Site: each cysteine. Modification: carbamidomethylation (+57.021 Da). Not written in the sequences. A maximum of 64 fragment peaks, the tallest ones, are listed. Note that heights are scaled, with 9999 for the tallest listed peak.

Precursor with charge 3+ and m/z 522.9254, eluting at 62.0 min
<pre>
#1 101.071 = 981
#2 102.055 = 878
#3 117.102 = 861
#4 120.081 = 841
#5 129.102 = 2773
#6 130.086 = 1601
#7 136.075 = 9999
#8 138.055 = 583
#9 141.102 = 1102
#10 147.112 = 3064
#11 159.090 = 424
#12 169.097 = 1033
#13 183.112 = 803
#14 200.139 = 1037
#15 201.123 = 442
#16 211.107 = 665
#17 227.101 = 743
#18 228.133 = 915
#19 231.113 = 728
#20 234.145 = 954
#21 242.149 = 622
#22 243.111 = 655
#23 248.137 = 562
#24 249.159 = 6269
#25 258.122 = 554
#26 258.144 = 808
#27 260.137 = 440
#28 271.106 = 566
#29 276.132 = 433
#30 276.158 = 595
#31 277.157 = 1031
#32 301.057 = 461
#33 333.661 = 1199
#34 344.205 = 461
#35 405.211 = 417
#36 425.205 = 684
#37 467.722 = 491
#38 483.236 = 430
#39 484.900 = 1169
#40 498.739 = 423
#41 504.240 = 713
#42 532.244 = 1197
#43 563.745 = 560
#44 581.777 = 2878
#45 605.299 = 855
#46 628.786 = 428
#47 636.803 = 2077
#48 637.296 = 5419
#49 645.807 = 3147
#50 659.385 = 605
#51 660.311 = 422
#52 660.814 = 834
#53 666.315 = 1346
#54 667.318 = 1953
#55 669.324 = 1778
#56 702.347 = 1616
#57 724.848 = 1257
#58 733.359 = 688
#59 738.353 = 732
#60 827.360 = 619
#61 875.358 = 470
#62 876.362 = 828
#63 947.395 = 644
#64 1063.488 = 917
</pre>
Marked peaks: 101.071 is imm. Q; 102.055 is imm. E; 129.102 is y1-H2O; 130.086 is y1-NH3; 136.075 is imm. Y; 147.112 is y1; 200.139 is internal QV-CO; 228.133 is internal QV; 242.149 is internal LQ; 249.159 is a2; 258.144 is y2-H2O; 276.158 is y2; 277.157 is b2; 405.211 is b3; 467.722 is y7++; 532.244 is y8++; 581.777 is y9++; 636.803 is y10-H2O++; 637.296 is b10-H2O++; 645.807 is y10++; 659.385 is y5; 702.347 is y11++; 1063.488 is y8
Proposed sequence: YLQVECDRQVEK [near certain]
Chemical formula: C66H107N19O23S
Precursor mass error: +2.3 ppm
Bonds covered: 8 of 11
Protein match: Conserved oligomeric Golgi complex subunit 4 (COG4, Q9H9E3)
Position in protein: 305-316
Protein's organism: Homo sapiens
Order not shown by the fragments: C6-D7, R8-V10

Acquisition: organism=Homo sapiens. The sample: material: colorectal tissue, microdissected cells (FFPE); clinical group: normal mucosa. Proteins were subjected to digestion with trypsin. The fragments were produced by HCD.